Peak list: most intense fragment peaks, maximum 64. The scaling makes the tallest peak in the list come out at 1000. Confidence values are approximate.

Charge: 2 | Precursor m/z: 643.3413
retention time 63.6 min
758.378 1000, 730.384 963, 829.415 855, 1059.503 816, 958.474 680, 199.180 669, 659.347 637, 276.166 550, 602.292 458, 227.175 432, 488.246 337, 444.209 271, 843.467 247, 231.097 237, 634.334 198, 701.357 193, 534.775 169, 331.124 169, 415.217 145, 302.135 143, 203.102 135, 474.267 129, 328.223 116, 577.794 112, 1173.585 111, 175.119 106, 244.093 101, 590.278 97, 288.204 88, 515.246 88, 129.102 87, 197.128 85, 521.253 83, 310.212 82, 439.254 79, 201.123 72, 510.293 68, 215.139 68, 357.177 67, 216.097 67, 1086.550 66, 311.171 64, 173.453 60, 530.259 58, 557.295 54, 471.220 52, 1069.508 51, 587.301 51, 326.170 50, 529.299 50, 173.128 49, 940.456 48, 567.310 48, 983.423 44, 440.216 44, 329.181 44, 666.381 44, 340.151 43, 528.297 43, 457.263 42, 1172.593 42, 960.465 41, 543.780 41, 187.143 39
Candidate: ILTEAGVNPDTR
Assignment confidence: firm
Mods: none
Molecular formula: C54H92N16O20
Calculated mass: 1284.6674 Da
Precursor error: +0.5 ppm
Bonds covered: 10 of 11
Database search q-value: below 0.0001
Precursor neutral mass: 1284.668 Da
Stretches of unproven order: P9-D10
Fragment annotation:
175.12,y1
187.14,LT-CO internal
197.13,LT-H2O internal
199.18,a2
203.10,TE-CO internal
215.14,LT internal
227.18,b2
231.10,TE internal
276.17,y2
302.14,TEA internal
310.21,b3-H2O
311.17,VNP internal
328.22,b3
357.18,EAGV internal
415.22,y8 2+
439.25,b4-H2O
457.26,b4
471.22,y4-NH3
488.25,y4
510.29,b5-H2O
521.25,y10-H2O 2+
528.30,b5
530.26,y10 2+
567.31,b6-H2O
577.79,y11-H2O 2+
602.29,y5
634.33,parent-H2O 2+
666.38,b7-H2O
701.36,y6
758.38,y7
829.42,y8
940.46,y9-H2O
1059.50,y10
1172.59,y11

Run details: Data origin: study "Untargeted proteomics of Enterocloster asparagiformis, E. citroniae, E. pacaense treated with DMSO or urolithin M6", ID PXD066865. Sample details: material: cell lysate; treatment: vehicle (DMSO); time: 4 h. Digest: trypsin. Analysis was carried out on Orbitrap Fusion.